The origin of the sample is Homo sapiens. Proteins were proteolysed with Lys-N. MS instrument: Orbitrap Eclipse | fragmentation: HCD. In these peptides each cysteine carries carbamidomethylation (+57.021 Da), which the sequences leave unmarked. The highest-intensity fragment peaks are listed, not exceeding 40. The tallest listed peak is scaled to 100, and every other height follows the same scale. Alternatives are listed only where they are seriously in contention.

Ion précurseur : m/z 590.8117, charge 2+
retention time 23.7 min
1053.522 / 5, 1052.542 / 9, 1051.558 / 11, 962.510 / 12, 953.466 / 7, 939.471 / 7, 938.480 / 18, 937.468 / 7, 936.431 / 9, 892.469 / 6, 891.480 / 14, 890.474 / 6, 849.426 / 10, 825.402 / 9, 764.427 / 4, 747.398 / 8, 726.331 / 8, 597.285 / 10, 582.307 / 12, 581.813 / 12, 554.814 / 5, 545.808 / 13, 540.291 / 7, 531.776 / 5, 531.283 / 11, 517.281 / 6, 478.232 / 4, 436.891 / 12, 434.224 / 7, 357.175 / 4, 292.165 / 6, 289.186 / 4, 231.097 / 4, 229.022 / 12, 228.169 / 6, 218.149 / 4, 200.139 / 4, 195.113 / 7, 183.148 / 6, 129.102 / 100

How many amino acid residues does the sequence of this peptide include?
It has 10 residues.

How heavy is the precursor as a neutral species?
(m/z − 1.00728) × 2 = 1179.609 Da.

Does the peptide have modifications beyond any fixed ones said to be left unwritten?
Nope.

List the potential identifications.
{"KVQVEYKGET": "99%"}

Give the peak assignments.
b2 at 228.169, y2-H2O at 231.097, internal QVE at 357.175, y4 at 434.224, internal EYKG at 478.232, b9^2 at 531.283, precursor-H2O^2 at 581.813, precursor-NH3^2 at 582.307, y5 at 597.285, y6 at 726.331, b6 at 747.398, y7 at 825.402, y8-NH3 at 936.431, y8 at 953.466, y9 at 1052.542

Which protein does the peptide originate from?
Heat shock-related 70 kDa protein 2 (HSPA2, P54652), residues 103 to 112 (not unique: other genes encoding it, 1).

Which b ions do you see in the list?
b2, b6 and b9.